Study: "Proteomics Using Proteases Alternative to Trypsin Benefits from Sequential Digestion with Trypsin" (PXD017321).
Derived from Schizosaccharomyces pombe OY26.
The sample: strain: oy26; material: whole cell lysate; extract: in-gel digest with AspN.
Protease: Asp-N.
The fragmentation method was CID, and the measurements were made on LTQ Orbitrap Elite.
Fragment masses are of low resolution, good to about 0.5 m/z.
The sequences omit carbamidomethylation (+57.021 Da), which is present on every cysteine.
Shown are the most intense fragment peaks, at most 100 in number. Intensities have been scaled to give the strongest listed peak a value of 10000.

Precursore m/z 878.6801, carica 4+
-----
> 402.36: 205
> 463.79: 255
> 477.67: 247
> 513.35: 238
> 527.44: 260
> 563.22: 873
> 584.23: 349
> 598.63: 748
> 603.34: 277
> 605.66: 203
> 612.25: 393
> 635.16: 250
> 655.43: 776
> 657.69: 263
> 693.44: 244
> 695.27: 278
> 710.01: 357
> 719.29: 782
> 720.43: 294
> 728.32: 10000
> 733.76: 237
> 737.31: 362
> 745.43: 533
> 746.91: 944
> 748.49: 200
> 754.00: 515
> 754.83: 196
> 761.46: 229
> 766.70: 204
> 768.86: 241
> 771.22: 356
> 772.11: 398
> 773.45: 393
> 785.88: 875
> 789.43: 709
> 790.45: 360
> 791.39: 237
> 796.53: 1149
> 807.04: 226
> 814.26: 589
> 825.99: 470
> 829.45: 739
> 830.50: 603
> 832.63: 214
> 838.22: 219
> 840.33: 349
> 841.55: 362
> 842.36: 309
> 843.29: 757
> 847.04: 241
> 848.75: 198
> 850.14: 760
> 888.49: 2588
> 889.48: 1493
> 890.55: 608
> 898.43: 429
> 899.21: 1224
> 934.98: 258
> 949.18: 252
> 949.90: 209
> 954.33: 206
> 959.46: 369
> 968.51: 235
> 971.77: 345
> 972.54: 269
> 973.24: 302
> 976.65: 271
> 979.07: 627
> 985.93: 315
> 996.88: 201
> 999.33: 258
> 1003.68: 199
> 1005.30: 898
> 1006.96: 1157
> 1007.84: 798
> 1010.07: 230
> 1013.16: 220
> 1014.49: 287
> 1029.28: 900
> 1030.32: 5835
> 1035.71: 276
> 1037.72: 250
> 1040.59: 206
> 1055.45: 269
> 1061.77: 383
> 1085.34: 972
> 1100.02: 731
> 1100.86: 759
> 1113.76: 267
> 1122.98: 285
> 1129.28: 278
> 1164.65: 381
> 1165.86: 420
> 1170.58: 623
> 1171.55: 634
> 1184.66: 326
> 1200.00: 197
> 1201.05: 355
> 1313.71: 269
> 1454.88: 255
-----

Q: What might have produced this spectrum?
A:
* DTVMRWVPKAEWGCPEDPSGRYQAGHVAALK (prob. 0.99)

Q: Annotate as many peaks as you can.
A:
mz,ion
402.36,y(4)
1454.88,y(14)
785.88,y(15)^2+
1006.96,y(19)^2+
603.34,b(5)
789.43,b(6)
888.49,b(7)
1184.66,b(10)
1313.71,b(11)
1029.28,b(17)^2+
790.45,b(6) isotope
889.48,b(7) isotope

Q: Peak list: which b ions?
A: b5, b6, b7, b10, b11 and b17.

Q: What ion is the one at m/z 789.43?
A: At m/z 789.43: b(6), corresponding to the first 6 residues (DTVMRW), charge 1+.

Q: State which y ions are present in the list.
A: y4, y14, y15 and y19.